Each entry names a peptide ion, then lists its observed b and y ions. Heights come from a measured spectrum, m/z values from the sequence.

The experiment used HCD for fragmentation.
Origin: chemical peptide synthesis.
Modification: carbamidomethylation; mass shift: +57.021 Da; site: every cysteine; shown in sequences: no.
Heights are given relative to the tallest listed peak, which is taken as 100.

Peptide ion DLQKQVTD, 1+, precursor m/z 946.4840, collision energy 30
[229.1183,36] (b2)
[235.0925,5] (y2)
[357.1768,62] (b3)
[462.2195,5] (y4)
[485.2718,27] (b4)
[590.3144,53] (y5)
[613.3304,100] (b5)
[712.3988,87] (b6)
[718.3730,11] (y6)
[813.4465,19] (b7)
[831.4570,7] (y7)

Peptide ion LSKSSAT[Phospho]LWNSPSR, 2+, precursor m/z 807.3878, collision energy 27
[175.1190,19] (y1)
[329.2183,36] (b3)
[359.2037,34] (y3)
[416.2504,33] (b4)
[446.2358,50] (y4)
[560.2787,58] (y5)
[574.3195,35] (b6)
[707.3298,89] (y12²⁺)
[746.3580,100] (y6)
[750.8458,55] (y13²⁺)
[859.4421,82] (y7)
[1040.4561,25] (y8)
[1168.5398,19] (b10)
[1198.5253,31] (y10)
[1285.5573,71] (y11)

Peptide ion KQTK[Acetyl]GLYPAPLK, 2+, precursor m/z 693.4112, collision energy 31
[147.1128,32] (y1)
[257.1608,12] (b2)
[260.1969,10] (y2)
[357.2496,100] (y3)
[358.2085,4] (b3)
[428.2867,8] (y4)
[431.2451,2] (b7²⁺)
[479.7715,8] (b8²⁺)
[515.2900,7] (b9²⁺)
[525.3395,66] (y5)
[563.8164,6] (b10²⁺)
[565.3344,2] (y10²⁺)
[585.3355,2] (b5)
[620.3585,16] (b11²⁺)
[629.3637,7] (y11²⁺)
[688.4028,26] (y6)
[698.4196,16] (b6)
[801.4869,5] (y7)
[858.5084,35] (y8)
[861.4829,47] (b7)
[958.5356,2] (b8)
[1028.6139,19] (y9)
[1029.5728,62] (b9)
[1129.6616,57] (y10)
[1239.7096,12] (b11)
[1257.7201,19] (y11)

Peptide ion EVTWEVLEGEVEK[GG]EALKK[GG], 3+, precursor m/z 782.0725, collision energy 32
[229.1183,90] (b2)
[261.1557,96] (y1)
[330.1660,30] (b3)
[389.2507,100] (y2)
[472.7798,13] (y6²⁺)
[502.3347,54] (y3)
[516.2453,37] (b4)
[573.3719,62] (y4)
[586.8353,26] (y8²⁺)
[645.2878,12] (b5)
[651.3566,11] (y9²⁺)
[679.8674,38] (y10²⁺)
[702.4145,63] (y5)
[744.3887,64] (y11²⁺)
[800.9307,91] (y12²⁺)
[850.4649,66] (y13²⁺)
[914.9862,69] (y14²⁺)
[944.5524,50] (y6)
[1008.0258,32] (y15²⁺)
[1058.5497,27] (y16²⁺)
[1073.5950,78] (y7)
[1172.6633,51] (y8)
[1301.7059,19] (y9)
[1358.7274,64] (y10)
[1487.7700,48] (y11)
[1600.8541,24] (y12)

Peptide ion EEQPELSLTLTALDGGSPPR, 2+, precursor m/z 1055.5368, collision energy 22
[369.2245,58] (y3)
[387.1510,25] (b3)
[570.2994,17] (y6)
[685.3264,25] (y7)
[726.3304,25] (b6)
[798.4105,25] (y8)
[813.3625,17] (b7)
[862.4649,100] (y17²⁺)
[869.4476,33] (y9)
[926.4942,42] (y18²⁺)
[970.4952,58] (y10)
[1027.4943,17] (b9)
[1083.5793,33] (y11)
[1140.5782,17] (b10)
[1184.6270,58] (y12)
[1241.6260,8] (b11)
[1297.7111,33] (y13)
[1384.7430,50] (y14)
[1497.8271,8] (y15)
[1723.9225,42] (y17)
[1741.8490,17] (b17)

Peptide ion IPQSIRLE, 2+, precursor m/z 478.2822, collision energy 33
[148.0604,3] (y1)
[211.1441,4] (b2)
[261.1445,2] (y2)
[348.2136,2] (b6²⁺)
[417.2456,4] (y3)
[421.7402,100] (y7²⁺)
[530.3297,7] (y4)
[617.3617,65] (y5)
[695.4199,2] (b6)
[745.4203,58] (y6)
[842.4730,28] (y7)

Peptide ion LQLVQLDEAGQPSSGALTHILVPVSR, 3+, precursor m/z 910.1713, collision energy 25
[242.1499,66] (b2)
[355.2340,64] (b3)
[454.3024,39] (b4)
[458.2722,39] (y4)
[460.7874,2] (y8²⁺)
[511.3113,2] (y9²⁺)
[557.3406,6] (y5)
[582.3610,17] (b5)
[631.8826,3] (y12²⁺)
[670.4246,11] (y6)
[675.3986,3] (y13²⁺)
[695.4450,20] (b6)
[718.9146,2] (y14²⁺)
[767.4410,100] (y15²⁺)
[783.5087,6] (y7)
[810.4720,8] (b7)
[831.4703,9] (y16²⁺)
[859.9810,69] (y17²⁺)
[895.4996,42] (y18²⁺)
[920.5676,6] (y8)
[939.5146,8] (b8)
[960.0209,28] (y19²⁺)
[1010.5517,12] (b9)
[1017.5344,83] (y20²⁺)
[1021.6153,5] (y9)
[1067.5731,5] (b10)
[1074.0764,66] (y21²⁺)
[1138.1057,78] (y22²⁺)
[1187.6399,34] (y23²⁺)
[1195.6317,14] (b11)
[1244.1819,28] (y24²⁺)
[1262.7579,2] (y12)
[1533.8748,11] (y15)

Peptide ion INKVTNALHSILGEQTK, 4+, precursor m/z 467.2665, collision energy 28
[147.1128,30] (y1)
[228.1343,4] (b2)
[248.1605,13] (y2)
[360.2050,4] (b10³⁺)
[376.2191,9] (y3)
[496.2878,13] (b9²⁺)
[505.2617,13] (y4)
[506.7747,26] (y9²⁺)
[539.8038,39] (b10²⁺)
[540.3019,17] (b15³⁺)
[546.9773,13] (y15³⁺)
[562.2831,100] (y5)
[573.9844,13] (b16³⁺)
[584.9916,78] (y16³⁺)
[596.3458,9] (b11²⁺)
[598.8353,9] (y11²⁺)
[655.8568,22] (y12²⁺)
[675.3672,57] (y6)
[706.3806,57] (y13²⁺)
[741.4254,4] (b7)
[755.9149,61] (y14²⁺)
[788.4512,17] (y7)
[875.4833,35] (y8)
[1012.5422,22] (y9)